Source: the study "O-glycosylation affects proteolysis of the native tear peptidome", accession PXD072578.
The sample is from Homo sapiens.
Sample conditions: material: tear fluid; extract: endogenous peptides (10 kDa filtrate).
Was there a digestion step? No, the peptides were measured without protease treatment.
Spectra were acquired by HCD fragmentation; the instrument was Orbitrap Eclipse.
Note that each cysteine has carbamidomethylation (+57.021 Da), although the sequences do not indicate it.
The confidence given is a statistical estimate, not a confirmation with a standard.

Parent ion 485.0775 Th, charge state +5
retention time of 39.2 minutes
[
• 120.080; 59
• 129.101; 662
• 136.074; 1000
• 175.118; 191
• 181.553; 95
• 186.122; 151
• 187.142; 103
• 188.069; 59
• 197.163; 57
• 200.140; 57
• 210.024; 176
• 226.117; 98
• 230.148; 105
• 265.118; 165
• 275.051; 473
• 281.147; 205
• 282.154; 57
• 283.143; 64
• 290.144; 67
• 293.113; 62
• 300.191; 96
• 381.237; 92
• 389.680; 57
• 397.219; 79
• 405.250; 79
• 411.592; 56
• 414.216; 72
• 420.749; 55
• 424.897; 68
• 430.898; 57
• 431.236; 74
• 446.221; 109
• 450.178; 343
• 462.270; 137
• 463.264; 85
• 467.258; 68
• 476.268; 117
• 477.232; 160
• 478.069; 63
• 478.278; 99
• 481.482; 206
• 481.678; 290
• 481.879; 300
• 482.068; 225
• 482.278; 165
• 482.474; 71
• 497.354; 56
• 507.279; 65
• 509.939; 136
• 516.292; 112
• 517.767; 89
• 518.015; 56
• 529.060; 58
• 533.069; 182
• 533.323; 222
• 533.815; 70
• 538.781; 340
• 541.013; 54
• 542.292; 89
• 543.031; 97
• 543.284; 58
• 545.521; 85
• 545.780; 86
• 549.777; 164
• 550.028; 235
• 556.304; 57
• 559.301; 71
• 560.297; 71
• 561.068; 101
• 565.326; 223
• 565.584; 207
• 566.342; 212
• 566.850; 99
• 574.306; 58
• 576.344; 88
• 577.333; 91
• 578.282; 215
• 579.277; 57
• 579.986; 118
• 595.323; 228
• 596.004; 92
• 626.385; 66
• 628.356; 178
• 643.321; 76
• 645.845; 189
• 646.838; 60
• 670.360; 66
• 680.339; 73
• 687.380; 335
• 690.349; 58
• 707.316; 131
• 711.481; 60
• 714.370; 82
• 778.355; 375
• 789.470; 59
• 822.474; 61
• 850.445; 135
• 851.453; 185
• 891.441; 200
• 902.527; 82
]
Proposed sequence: YEKRVLITKTLGKIAEKCDR (0.99)
PTMs: only the fixed ones | Formula: C106H185N31O31S | Matched intensity: 37% | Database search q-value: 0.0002 | Taxon: Homo sapiens | Observed mass: 2420.351 Da
Ion assignments:
136.074: imm(Y)
175.118: y(1)
265.118: a(2)
290.144: y(2)
293.113: b(2)
389.680: y(6) 2+
397.219: y(10) 3+
430.898: y(11) 3+
431.236: y(11) 3+ isotope
446.221: y(7) 2+
450.178: y(3)
481.482: parent-H2O 5+
481.678: parent-NH3 5+
481.879: parent-NH3 5+ isotope
497.354: KRVL internal
507.279: y(13) 3+
538.781: y(9) 2+
559.301: b(4)-H2O
566.342: b(9) 2+
578.282: y(4)
595.323: y(10) 2+
645.845: y(11) 2+
707.316: y(5)
778.355: y(6)
789.470: b(6)
891.441: y(7)